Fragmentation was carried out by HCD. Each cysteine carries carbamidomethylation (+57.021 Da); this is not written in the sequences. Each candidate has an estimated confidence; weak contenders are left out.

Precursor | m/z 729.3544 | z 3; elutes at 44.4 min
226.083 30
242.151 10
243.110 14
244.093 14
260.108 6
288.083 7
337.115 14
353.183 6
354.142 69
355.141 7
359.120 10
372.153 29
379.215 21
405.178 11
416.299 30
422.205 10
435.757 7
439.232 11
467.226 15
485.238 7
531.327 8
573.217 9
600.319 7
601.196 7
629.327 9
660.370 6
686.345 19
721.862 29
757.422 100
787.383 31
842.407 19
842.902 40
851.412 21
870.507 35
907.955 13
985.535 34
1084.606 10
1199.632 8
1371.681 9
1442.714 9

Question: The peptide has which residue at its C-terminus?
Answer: It is lysine (K).

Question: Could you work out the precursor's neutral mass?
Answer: With 1.00728 as the proton mass, (m/z − 1.00728) × 3 = 2185.041 Da.

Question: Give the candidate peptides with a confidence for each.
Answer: ENQIQMAGDDVDLPEDLRK
Chance of being right: 99%

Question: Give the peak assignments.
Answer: 226.083: b2-H2O, 242.151: int. QI, 243.110: int. NQ, 244.093: b2, 260.108: int. QM, 288.083: int. GDD, 354.142: b3-H2O, 359.120: int. AGDD, 372.153: b3, 379.215: y6++, 416.299: y3, 435.757: y7++, 467.226: b4-H2O, 485.238: b4, 531.327: y4, 600.319: y10++, 660.370: y5, 686.345: y12++, 721.862: y13++, 757.422: y6, 787.383: y14++, 842.407: y15-H2O++, 842.902: y15-NH3++, 851.412: y15++, 870.507: y7, 907.955: y16++, 985.535: y8, 1084.606: y9, 1199.632: y10, 1371.681: y12, 1442.714: y13

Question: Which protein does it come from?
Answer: Complexin-4 (CPLX4, Q7Z7G2), residues 90 to 108.

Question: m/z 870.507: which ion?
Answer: It is y7 at m/z 870.507: the last 7 residues (LPEDLRK), charge 1+.

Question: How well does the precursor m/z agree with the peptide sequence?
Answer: The computed m/z is 729.3513; the error is therefore +4.2 ppm.

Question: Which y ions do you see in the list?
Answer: y3, y4, y5, y6, y7, y8, y9, y10, y12, y13, y14, y15 and y16.